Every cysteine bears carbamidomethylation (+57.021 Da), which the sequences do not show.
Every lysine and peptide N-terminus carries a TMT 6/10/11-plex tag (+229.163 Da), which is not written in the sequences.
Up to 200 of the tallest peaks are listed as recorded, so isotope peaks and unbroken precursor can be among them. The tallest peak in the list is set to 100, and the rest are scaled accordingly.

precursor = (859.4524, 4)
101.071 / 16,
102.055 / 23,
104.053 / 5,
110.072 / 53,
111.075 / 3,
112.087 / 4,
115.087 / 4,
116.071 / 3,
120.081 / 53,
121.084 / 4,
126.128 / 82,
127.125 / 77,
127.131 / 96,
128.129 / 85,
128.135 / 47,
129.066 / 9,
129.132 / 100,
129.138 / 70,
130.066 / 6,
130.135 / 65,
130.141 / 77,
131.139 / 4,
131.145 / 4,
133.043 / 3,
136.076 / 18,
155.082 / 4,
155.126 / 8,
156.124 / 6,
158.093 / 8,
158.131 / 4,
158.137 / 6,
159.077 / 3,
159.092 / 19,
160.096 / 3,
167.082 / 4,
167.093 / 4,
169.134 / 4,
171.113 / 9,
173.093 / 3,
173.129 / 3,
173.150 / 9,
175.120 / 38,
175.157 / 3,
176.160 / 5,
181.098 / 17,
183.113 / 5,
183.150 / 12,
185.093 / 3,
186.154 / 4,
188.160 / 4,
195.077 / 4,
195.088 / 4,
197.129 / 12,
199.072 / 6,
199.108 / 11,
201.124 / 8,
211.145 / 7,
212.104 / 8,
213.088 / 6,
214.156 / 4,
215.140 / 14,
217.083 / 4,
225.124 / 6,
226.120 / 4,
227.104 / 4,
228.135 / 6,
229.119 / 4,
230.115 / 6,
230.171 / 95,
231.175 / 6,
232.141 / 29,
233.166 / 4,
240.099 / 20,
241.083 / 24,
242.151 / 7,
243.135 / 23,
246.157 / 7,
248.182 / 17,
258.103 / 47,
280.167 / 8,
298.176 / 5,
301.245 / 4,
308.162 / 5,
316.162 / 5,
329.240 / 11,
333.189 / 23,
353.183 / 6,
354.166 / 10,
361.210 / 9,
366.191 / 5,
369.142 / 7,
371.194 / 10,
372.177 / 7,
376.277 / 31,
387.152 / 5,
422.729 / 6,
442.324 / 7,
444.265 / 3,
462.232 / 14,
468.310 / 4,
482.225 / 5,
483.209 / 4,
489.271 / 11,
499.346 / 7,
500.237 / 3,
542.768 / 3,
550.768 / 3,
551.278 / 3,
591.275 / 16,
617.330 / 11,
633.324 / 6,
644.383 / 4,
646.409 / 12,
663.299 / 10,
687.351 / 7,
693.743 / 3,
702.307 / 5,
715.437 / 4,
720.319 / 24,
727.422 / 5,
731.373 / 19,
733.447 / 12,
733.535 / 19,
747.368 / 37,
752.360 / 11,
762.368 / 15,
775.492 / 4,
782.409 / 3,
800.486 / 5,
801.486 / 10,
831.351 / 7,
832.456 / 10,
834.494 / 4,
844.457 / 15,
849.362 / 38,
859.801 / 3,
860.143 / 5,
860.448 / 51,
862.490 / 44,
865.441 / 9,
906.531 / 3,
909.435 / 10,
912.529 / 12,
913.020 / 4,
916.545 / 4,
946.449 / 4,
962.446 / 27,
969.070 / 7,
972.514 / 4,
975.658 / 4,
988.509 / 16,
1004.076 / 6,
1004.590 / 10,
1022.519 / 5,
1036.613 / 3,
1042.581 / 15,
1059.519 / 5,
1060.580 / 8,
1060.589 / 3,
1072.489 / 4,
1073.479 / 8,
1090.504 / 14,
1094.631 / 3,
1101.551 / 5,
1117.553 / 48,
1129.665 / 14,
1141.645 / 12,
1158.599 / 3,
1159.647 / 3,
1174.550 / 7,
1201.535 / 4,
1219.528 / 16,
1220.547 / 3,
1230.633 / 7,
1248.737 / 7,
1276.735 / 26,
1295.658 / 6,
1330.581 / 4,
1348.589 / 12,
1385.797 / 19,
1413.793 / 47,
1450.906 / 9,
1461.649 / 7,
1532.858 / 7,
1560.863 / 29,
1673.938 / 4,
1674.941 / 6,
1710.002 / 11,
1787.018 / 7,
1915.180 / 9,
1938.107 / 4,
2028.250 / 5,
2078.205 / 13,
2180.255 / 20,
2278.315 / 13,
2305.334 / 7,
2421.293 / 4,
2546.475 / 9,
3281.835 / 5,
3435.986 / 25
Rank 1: VDDKVNFHFILFNNVDGHLYELDGR
How sure: 90%
Other possibilities: none close
Modified residues: only the fixed ones
Calculated mass: 3433.7825 Da
Precursor error: -0.6 ppm
Intensity explained: 46%
Source protein: Ubiquitin carboxyl-terminal hydrolase isozyme L1 (UCHL1, P09936)
Residues: 154-178
Taxon: Homo sapiens
Neutral mass: 3433.780 Da
Order taken from the database: D3-K4, V5-N6, F12-V15, G17-H18, Y20-D23
Interpreted peaks: imm. E = 102.055 | imm. H = 110.072 | imm. H M+1 = 111.075 | imm. R-NH3 = 112.087 | imm. F = 120.081 | imm. F M+1 = 121.084 | tag reporter = 126.128 | tag reporter = 127.125 | tag reporter = 127.131 | tag reporter = 128.129 | tag reporter = 128.135 | tag reporter = 129.132 | tag reporter = 129.138 | tag reporter = 130.135 | tag reporter = 130.141 | tag reporter = 131.139 | tag reporter = 131.145 | imm. Y = 136.076 | y1-NH3 = 158.093 | y1 = 175.120 | tag ion = 230.171 | tag ion M+1 = 231.175 | y2 = 232.141 | a1 = 301.245 | b1 = 329.240 | b2 = 444.265 | y6 = 752.360 | y7 = 865.441 | b4 = 916.545 | y9 = 1059.519 | b6 = 1129.665 | y10 = 1174.550 | a7 = 1248.737 | b7 = 1276.735 | a8 = 1385.797 | b8 = 1413.793 | a9 = 1532.858 | b9 = 1560.863 | b10 = 1673.938 | b10 M+1 = 1674.941 | b11 = 1787.018

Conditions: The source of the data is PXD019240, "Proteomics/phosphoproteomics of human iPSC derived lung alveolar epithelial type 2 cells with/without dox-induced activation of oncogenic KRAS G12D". The sample was prepared from Homo sapiens. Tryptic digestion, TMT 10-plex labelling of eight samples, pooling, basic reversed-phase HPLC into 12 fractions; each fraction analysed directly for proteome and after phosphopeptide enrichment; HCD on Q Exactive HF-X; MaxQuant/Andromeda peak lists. The sample: strain: iPSC line with NKX2-1 GFP and SFTPC tdTomato reporters; material: iPSC-derived alveolar epithelial type 2 cells; genotype: doxycycline-inducible KRAS G12D in AAVS1; extract: whole proteome; tmt mix: doxycycline vs vehicle. The peptides result from digestion with trypsin. Note that the instrument was Q Exactive HF-X. Fragment m/z values are singly charged equivalents where a charge could be assigned, and as recorded otherwise.